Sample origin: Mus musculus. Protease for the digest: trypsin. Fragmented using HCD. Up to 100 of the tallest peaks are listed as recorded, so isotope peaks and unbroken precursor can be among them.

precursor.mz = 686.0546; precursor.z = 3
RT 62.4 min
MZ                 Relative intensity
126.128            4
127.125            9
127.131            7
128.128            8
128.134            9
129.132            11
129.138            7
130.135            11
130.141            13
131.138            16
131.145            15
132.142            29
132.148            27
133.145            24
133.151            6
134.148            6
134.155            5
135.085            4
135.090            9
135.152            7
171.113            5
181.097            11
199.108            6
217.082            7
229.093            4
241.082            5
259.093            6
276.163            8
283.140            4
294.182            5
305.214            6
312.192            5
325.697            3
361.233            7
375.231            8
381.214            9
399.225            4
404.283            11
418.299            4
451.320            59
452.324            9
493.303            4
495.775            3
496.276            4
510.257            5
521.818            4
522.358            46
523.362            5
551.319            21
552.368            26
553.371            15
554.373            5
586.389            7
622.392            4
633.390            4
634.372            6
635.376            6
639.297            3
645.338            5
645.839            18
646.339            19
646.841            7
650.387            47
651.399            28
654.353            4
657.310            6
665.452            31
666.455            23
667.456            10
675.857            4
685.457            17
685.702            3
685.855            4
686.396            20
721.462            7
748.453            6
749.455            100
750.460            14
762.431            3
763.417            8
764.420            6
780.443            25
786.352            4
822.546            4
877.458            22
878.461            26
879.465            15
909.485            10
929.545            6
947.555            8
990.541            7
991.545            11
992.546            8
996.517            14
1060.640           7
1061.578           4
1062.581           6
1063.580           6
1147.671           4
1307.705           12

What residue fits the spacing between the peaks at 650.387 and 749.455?
Observed 99.068, residue mass 99.068, matched to valine (V).

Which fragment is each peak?
- 451.320: y1
- 522.358: y2
- 651.399: y3
- 780.443: y4
- 909.485: y5
- 996.517: y6
- 1307.705: y9
- 654.353: y9++
- 404.283: b1
- 551.319: b2
- 650.387: b3
- 749.455: b4
- 947.555: b6
- 1060.640: b7
- 1147.671: b8
- 633.390: y3-H2O
- 634.372: y3-NH3
- 762.431: y4-H2O
- 763.417: y4-NH3
- 645.839: y9-NH3++
- 586.389: b3-CH4SO
- 685.457: b4-CH4SO
- 929.545: b6-H2O
- 622.392: a3
- 721.462: a4
- 171.113: int. PT-CO
- 181.097: int. PT-H2O
- 199.108: int. PT
- 217.082: int. SE
- 241.082: int. EE-H2O
- 259.093: int. EE
- 294.182: int. PTL-H2O
- 312.192: int. PTL
- 399.225: int. PTLS
- 657.310: int. PTLSEE
- 305.214: whole tag
- 126.128: reporter
- 127.125: reporter
- 127.131: reporter
- 128.128: reporter
- 128.134: reporter
- 129.132: reporter
- 129.138: reporter
- 130.135: reporter
- 130.141: reporter
- 131.138: reporter
- 131.145: reporter
- 132.142: reporter
- 132.148: reporter
- 133.145: reporter
- 133.151: reporter
- 134.148: reporter
- 134.155: reporter
- 135.152: reporter
- 452.324: y1 M+1
- 523.362: y2 M+1
- 646.339: y9-NH3++ M+1
- 646.841: y9-NH3++ M+2
- 750.460: b4 M+1
- 764.420: y4-NH3 M+1

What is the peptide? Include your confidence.
(+304.21)-VM(+15.99)VVPTLSEEEAK(+304.21)
Match confidence: confident, 99%

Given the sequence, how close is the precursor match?
Error 0.0 ppm vs. calculated m/z 686.0546.